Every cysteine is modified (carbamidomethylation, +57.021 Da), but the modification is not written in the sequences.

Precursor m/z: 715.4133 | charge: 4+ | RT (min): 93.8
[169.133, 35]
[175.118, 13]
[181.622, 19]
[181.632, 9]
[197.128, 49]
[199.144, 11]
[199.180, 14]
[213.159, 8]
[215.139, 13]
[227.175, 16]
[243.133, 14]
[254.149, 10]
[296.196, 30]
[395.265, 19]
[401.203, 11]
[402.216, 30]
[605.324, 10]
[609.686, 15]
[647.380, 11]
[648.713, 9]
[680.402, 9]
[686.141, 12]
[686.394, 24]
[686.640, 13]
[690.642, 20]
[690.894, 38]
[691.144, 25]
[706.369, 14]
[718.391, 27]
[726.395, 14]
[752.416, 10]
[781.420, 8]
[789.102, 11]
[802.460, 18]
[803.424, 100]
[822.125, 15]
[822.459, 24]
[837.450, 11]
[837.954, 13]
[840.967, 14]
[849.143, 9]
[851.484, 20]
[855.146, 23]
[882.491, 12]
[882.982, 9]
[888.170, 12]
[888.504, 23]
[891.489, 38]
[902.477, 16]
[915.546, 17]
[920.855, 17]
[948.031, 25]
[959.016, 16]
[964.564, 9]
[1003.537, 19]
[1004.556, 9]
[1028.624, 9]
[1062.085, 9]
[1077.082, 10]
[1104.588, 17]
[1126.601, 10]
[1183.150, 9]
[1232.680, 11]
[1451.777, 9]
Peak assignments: a2 169.133; y1 175.118; b2 197.128; internal-VV 199.144; internal-IL-CO 199.180; internal-VL 213.159; internal-LT 215.139; internal-IL 227.175; internal-LE 243.133; b3 296.196; b4 395.265; y7^2+ 402.216; y5 605.324; y25^4+ 690.642; y25^4+ 13C 690.894; y25^4+ 13C2 691.144; y6 706.369; y13^2+ 726.395; y21^3+ 789.102; y7 803.424; y22^3+ 822.125; y22^3+ 13C 822.459; y15^2+ 840.967; b8 851.484; y23^3+ 855.146; y16-H2O^2+ 882.491; y16-NH3^2+ 882.982; y24^3+ 888.170; y24^3+ 13C 888.504; y16^2+ 891.489; y17^2+ 948.031; b9 964.564; y9 1003.537; y19^2+ 1062.085; y10 1104.588; y20^2+ 1126.601; y21^2+ 1183.150; y22^2+ 1232.680; y13 1451.777
Rank 1: VPVVVLEDILTTKPLHTSLPTTSLER (confidence 0.99)
PTMs: none
Chemical formula: C129H220N32O40
Calculated mass: 2857.6165 Da
Mass error: +2.7 ppm
Matched intensity: 70%
Backbone bonds with an ion: 18 of 25
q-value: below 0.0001
Observed mass: 2857.624 Da
Residues the ladder does not order: T12-K13, P14-H16, S18-L19, T22-E25

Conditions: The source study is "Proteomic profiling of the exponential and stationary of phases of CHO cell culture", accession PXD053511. organism=Cricetulus griseus. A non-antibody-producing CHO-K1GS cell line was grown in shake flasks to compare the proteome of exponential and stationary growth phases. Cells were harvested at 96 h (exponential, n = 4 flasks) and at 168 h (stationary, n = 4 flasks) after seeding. Sample conditions: strain: CHO-K1GS (non-antibody producing); material: cell pellet; medium: CD FortiCHO with 4 mM L-glutamine; treatment: cycloheximide before harvest; dose: 100 µg/ml for 5 min; time: 96 h (exponential phase). Proteins were subjected to digestion with trypsin. Mass spectrometer Orbitrap Eclipse, fragmentation HCD.